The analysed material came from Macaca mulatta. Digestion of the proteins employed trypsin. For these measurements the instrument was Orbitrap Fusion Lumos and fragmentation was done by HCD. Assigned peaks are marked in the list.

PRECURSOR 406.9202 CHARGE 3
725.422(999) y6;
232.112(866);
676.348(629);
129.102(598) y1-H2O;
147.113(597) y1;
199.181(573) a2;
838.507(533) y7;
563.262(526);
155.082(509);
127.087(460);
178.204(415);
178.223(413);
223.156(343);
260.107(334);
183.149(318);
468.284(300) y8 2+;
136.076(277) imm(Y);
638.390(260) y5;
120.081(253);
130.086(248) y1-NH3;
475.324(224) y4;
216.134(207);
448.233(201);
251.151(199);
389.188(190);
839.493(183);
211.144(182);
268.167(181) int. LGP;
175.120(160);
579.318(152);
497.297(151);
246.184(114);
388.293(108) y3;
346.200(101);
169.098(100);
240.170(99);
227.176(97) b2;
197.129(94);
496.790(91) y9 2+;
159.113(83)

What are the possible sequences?
ILGPLSYSKIK
Assignment confidence: 99%

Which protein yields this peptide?
Lumican (LUM, F6PRP0), residues 297 to 307.